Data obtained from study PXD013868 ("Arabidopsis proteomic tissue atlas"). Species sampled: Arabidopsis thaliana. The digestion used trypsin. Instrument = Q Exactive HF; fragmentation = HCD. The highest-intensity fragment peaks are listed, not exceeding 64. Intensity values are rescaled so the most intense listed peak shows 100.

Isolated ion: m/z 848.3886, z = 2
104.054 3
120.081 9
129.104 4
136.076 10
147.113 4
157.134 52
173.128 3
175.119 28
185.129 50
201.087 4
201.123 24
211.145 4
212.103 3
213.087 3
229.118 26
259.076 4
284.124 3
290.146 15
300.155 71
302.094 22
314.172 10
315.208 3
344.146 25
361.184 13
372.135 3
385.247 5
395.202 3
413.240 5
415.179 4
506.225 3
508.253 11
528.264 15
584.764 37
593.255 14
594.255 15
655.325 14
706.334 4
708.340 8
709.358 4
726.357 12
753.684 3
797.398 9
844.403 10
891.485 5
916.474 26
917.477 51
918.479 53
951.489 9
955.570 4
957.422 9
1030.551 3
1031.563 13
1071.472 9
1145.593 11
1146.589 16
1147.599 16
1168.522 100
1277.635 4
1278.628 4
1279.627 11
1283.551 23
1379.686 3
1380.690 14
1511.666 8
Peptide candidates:
1) AIDLDPNC(+57.02)AAFFADR [0.90]
Modified residues: carbamidomethylation on C8
Formula: C74H110N20O24S
Monoisotopic mass: 1694.7723 Da
Bond coverage: 13 of 14
Protein: Protein SGT1 homolog B (SGT1B, Q9SUT5)
Location: 28-42
Measured neutral mass: 1694.763 Da
Peak assignments: 175.119 y1, 290.146 y2, 361.184 y3, 508.253 y4, 655.325 y5, 726.357 y6, 797.398 y7, 957.422 y8, 1071.472 y9, 1168.522 y10, 584.764 y10²⁺, 1283.551 y11, 1511.666 y13, 185.129 b2, 300.155 b3, 413.240 b4, 528.264 b5, 708.340 y6-H2O, 157.134 a2, 385.247 a4, 201.123 int. ID-CO, 212.103 int. PN, 213.087 int. DP, 229.118 int. ID, 344.146 int. DLD, 372.135 int. PNC(+57.02), 120.081 Imm-F